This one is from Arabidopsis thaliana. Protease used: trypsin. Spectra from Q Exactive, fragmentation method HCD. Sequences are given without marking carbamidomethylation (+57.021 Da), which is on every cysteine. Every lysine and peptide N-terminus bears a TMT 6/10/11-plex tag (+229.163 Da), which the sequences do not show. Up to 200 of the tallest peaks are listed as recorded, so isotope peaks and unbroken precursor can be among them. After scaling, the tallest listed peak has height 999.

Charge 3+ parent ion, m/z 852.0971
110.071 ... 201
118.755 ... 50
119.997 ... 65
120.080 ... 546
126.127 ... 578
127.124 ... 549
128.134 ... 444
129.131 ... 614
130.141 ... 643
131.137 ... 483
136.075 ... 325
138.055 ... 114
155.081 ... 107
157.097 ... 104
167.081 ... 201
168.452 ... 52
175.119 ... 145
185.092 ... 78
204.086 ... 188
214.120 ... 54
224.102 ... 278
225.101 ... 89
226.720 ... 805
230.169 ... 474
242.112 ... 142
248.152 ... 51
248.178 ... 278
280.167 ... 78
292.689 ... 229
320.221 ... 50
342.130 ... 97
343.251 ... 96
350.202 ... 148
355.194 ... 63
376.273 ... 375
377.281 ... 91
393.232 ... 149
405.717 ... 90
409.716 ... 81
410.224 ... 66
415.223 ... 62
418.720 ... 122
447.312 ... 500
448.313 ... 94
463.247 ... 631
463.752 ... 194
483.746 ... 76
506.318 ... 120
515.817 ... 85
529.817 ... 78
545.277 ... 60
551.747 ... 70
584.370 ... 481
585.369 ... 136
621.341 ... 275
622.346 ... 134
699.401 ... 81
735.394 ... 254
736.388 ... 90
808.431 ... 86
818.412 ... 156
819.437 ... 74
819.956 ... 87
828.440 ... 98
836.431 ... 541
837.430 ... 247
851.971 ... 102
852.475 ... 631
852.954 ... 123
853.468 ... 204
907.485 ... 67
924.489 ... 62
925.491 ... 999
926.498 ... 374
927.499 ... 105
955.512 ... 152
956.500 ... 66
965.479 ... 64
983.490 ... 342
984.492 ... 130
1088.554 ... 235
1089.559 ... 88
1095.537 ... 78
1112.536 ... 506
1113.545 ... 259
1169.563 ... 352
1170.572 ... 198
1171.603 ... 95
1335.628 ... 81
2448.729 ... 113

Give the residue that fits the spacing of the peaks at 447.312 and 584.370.
For a gap of 137.058, the match is histidine (H), with residue mass 137.059.

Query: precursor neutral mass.
With 1.00728 as the proton mass, (m/z − 1.00728) × 3 = 2553.269 Da.

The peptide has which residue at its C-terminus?
Lysine, written K.

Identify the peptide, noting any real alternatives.
  YLDNTFEGPSLYPEDHAK [very strong, 99%]

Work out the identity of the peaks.
y6+	925.491
tag reporter	130.141
y6++	463.247
tag reporter	129.131
tag reporter	126.127
tag reporter	127.124
immonium F	120.080
b5+	836.431
b7+	1112.536
y2+	447.312
tag reporter	131.137
y3+	584.370
cleaved tag	230.169
tag reporter	128.134
y1+	376.273
y6+ isotope	926.498
b8+	1169.563
b6+	983.490
immonium Y	136.075
internal-GPS-H2O	224.102
b3+	621.341
b7+ isotope	1113.545
b4+	735.394
b5+ isotope	837.430
y7+	1088.554
y3++	292.689
immonium H	110.071
internal-PS-H2O	167.081
b8+ isotope	1170.572
y6++ isotope	463.752
b5-H2O+	818.412
a6+	955.512
b1+	393.232
y4++	350.202
internal-GPS	242.112
y3+ isotope	585.369
b3+ isotope	622.346
b6+ isotope	984.492
b2+	506.318
internal-GP	155.081
y6+ 2nd isotope	927.499
internal-PS-CO	157.097
y5+	828.440
internal-PED	342.130
y2+ isotope	448.313
y1+ isotope	377.281
b4+ isotope	736.388
y5-H2O++	405.717
internal-GPS-H2O isotope	225.101
y7+ isotope	1089.559
a5+	808.431
b10-H2O+	1335.628
y4+	699.401
internal-PS	185.092
y6-H2O+	907.485
a6+ isotope	956.500
b6-H2O+	965.479
internal-GPSL	355.194